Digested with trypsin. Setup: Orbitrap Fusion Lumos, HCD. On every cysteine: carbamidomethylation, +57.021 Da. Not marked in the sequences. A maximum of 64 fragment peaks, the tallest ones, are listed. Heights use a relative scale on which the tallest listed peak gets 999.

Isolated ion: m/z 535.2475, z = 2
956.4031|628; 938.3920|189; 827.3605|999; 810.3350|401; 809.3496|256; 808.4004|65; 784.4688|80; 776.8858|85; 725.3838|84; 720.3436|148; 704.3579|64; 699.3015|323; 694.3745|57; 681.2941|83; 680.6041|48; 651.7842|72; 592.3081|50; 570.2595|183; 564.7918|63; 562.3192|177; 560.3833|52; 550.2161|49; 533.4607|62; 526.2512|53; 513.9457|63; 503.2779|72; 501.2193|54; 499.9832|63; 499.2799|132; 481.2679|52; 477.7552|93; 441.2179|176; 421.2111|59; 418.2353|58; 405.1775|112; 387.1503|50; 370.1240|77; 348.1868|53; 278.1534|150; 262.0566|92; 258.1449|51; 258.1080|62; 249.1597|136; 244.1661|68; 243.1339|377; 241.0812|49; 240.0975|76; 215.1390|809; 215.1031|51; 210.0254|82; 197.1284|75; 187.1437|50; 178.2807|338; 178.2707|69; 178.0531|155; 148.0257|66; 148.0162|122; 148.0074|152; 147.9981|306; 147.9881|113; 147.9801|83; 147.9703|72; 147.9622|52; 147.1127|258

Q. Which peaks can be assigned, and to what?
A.
y1 +K 147.1127
y2 +M 278.1534
y3 +Y 441.2179
y4 +E 570.2595
y5 +E 699.3015
y6 +Q 827.3605
y7 +E 956.4031
b2 +LE 243.1339
y5-H2O 681.2941
y6-H2O 809.3496
y6-NH3 810.3350
y6-H2O(2+) 405.1775
y7-H2O 938.3920
a2 215.1390
int(EQ-H2O) 240.0975
int(EQ) 258.1080
int(EQE) 387.1503
int(QEEY) 550.2161

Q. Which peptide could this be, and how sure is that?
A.
#1 LEQEEYMK (99%)

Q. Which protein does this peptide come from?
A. Unconventional myosin-Va (MYO5A, Q9Y4I1, Homo sapiens), residues 472 to 479; number of other genes with the same peptide: 5.

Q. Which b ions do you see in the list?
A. b2.

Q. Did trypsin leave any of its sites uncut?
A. Count: 0.